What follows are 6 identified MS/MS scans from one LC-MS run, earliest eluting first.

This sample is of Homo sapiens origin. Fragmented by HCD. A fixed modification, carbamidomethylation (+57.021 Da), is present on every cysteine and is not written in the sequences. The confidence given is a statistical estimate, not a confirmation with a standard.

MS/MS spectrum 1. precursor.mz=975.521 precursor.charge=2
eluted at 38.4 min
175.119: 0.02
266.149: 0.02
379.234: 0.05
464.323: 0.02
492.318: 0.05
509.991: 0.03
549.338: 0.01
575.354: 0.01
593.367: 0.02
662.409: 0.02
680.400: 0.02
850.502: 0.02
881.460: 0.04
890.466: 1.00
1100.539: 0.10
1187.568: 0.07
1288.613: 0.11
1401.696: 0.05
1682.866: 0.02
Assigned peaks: 890.466 (y17++), 1288.613 (y12), 1100.539 (y10), 1187.568 (y11), 379.234 (internal PPAL), 1401.696 (y13), 492.318 (internal PPALL), 881.460 (y17-H2O++), 266.149 (internal PPA), 593.367 (internal PPALLT), 175.119 (y1), 850.502 (b9), 1682.866 (y16), 549.338 (b6)
Candidate: AVPPALLTSPQQTEAAAER
P(correct): 0.90
Next best: n/a

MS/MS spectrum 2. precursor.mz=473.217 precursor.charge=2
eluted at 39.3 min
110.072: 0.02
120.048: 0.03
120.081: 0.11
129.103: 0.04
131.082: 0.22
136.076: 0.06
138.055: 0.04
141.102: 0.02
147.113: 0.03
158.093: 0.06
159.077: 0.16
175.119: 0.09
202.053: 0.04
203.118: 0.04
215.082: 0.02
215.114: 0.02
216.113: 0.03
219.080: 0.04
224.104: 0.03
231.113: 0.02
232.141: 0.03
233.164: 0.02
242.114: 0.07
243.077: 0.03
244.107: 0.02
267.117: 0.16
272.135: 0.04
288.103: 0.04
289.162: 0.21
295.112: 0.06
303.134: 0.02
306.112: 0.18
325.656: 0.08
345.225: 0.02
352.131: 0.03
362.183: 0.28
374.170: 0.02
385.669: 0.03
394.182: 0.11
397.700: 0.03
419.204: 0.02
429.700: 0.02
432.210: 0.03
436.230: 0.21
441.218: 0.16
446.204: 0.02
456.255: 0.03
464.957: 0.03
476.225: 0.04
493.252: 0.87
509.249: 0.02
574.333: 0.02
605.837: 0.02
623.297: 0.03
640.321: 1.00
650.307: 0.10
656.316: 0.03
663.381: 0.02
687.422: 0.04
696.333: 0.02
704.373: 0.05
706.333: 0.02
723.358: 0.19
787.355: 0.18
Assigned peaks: 640.321 (y6), 493.252 (y5), 362.183 (y7-CH4SO++), 131.082 (a2), 436.230 (y4), 289.162 (y3), 723.358 (y7-CH4SO), 306.112 (b3), 787.355 (y7), 267.117 (internal M[Oxidation]F-CO), 441.218 (precursor-CH4SO++), 159.077 (b2), 120.081 (imm. F), 394.182 (y7++), 175.119 (y1), 242.114 (b3-CH4SO), 158.093 (y1-NH3), 295.112 (internal M[Oxidation]F), 272.135 (y3-NH3), 288.103 (b3-H2O), 476.225 (y5-NH3), 219.080 (internal AM[Oxidation]), 232.141 (y2), 623.297 (y6-NH3), 397.700 (y8-CH4SO++), 385.669 (y7-NH3++), 352.131 (internal M[Oxidation]FG), 419.204 (y4-NH3), 215.114 (y2-NH3), 429.700 (y8++), 446.204 (b5-CH4SO)
Candidate: SAM[Oxidation]FGFGGR
P(correct): 0.99
Next best: n/a

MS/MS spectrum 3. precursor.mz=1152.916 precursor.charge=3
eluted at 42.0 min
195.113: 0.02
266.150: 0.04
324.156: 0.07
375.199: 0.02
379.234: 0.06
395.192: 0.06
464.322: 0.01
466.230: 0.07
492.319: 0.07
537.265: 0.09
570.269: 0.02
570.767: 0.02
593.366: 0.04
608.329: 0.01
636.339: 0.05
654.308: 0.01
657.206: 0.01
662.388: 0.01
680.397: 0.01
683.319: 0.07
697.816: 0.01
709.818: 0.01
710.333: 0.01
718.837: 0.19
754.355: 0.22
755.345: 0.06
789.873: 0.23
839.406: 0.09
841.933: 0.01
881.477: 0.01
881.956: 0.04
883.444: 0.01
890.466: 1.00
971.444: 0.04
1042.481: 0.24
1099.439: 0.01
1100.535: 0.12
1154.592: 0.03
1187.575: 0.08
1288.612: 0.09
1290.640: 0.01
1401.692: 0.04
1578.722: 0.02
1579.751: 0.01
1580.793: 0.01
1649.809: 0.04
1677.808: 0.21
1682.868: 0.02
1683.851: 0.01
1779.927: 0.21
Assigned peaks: 890.466 (y17++), 1042.481 (b10), 789.873 (b16++), 754.355 (b15++), 1779.927 (y17), 1677.808 (b17), 718.837 (b14++), 1100.535 (y10), 537.265 (internal PPEAAA), 839.406 (b17++), 1288.612 (y12), 1187.575 (y11), 466.230 (internal PPEAA), 683.319 (b13++), 492.319 (internal PPALL), 324.156 (internal PPE), 395.192 (internal EAPP), 379.234 (internal PPAL), 593.366 (internal PPALLT), 1401.692 (y13), 971.444 (b9), 266.150 (internal APP), 1649.809 (a17), 881.956 (y17-NH3++), 1682.868 (y16), 570.767 (b11++ isotope), 195.113 (internal PP), 375.199 (y3), 570.269 (b11++), 841.933 (y16++)
Candidate: ALEGGREEEAPPEAAAVPPALLTSPQQTEAAAER
P(correct): 0.90
Next best: n/a

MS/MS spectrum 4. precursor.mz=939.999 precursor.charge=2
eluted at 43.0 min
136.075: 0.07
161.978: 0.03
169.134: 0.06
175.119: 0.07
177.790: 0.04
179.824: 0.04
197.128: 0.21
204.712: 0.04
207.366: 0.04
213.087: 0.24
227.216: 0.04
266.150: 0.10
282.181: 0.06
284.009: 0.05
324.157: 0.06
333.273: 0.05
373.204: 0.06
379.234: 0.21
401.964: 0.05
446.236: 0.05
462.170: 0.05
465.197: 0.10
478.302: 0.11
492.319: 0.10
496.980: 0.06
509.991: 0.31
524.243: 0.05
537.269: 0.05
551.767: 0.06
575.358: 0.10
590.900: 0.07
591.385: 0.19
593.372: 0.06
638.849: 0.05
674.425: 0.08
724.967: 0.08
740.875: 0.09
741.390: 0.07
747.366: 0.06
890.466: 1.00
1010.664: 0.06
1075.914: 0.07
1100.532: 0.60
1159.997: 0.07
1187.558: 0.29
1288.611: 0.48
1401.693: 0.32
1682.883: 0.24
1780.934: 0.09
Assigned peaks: 890.466 (y17++), 1100.532 (y10), 1288.611 (y12), 1401.693 (y13), 1187.558 (y11), 1682.883 (y16), 197.128 (b2), 379.234 (internal PPAL), 591.385 (b6), 478.302 (b5), 492.319 (internal PPALL), 266.150 (internal PPA), 674.425 (b7-H2O), 175.119 (y1), 747.366 (y7), 169.134 (a2), 282.181 (internal PAL), 446.236 (y4)
Candidate: VPPALLTSPQQTEAAAER
P(correct): 0.99
Next best: n/a

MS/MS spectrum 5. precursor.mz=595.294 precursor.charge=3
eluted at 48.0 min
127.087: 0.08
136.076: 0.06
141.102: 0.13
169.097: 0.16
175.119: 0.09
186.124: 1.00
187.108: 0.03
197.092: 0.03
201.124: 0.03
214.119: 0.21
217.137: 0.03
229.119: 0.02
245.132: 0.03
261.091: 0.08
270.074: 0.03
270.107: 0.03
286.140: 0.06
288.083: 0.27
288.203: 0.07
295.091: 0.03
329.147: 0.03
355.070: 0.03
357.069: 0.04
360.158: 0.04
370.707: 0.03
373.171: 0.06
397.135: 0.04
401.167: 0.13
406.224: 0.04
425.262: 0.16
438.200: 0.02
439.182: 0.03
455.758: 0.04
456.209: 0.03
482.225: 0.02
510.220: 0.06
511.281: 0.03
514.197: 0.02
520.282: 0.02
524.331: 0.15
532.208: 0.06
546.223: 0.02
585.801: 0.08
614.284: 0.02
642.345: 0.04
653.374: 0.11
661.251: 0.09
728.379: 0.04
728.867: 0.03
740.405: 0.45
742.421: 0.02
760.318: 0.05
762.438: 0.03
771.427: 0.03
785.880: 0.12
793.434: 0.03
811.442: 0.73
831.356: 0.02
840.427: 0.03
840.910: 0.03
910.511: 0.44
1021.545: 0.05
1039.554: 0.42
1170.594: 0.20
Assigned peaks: 186.124 (a2), 811.442 (y7), 740.405 (y6), 910.511 (y8), 1039.554 (y9), 288.083 (internal DGD), 214.119 (b2), 1170.594 (y10), 425.262 (y3), 524.331 (y4), 401.167 (internal DGDL), 785.880 (y14++), 653.374 (y5), 175.119 (y1), 585.801 (y10++), 261.091 (internal ME), 288.203 (y2), 286.140 (internal GDL), 1021.545 (y9-H2O), 455.758 (y8++), 642.345 (y11++), 360.158 (internal DLM), 406.224 (y7++), 197.092 (b2-NH3), 329.147 (b3), 201.124 (internal DL-CO), 245.132 (internal LM), 370.707 (y6++), 793.434 (y7-H2O), 217.137 (internal LM-CO), 520.282 (y9++), 229.119 (internal DL), 614.284 (b6)
Candidate: NVDGDLMEVASEVHIR
P(correct): 0.99
Next best: n/a

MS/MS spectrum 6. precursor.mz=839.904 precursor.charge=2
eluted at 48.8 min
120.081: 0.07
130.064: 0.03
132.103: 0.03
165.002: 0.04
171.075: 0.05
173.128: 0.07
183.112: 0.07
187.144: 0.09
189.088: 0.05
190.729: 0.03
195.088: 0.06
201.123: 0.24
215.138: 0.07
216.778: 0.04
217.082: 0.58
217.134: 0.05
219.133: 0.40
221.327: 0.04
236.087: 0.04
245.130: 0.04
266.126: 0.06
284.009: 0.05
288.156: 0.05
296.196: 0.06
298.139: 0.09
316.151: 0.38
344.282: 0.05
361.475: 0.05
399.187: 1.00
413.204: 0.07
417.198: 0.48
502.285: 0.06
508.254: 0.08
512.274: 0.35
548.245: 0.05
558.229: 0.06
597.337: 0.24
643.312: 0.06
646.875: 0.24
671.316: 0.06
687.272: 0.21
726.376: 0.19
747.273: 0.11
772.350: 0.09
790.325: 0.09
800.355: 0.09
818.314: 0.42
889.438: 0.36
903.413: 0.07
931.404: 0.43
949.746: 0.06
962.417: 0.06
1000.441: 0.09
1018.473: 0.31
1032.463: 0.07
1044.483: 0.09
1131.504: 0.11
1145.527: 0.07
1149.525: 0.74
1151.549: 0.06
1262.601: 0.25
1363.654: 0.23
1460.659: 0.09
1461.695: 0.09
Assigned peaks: 399.187 (b4-H2O), 1149.525 (y10), 217.082 (b2), 417.198 (b4), 219.133 (y2), 316.151 (b3), 889.438 (y8), 512.274 (b5-H2O), 1018.473 (y9), 1262.601 (y11), 597.337 (y6), 201.123 (y2-H2O), 1363.654 (y12), 726.376 (y7), 1131.504 (y10-H2O), 298.139 (b3-H2O), 1460.659 (b13), 187.144 (internal TI-CO), 772.350 (b7-H2O), 215.138 (internal TI), 195.088 (internal GH), 266.126 (internal GHA), 643.312 (b6-H2O), 288.156 (a3), 189.088 (a2), 245.130 (internal IM), 132.103 (y1)
Candidate: TDVTIMEYEGHALSL
P(correct): 0.99
Next best: n/a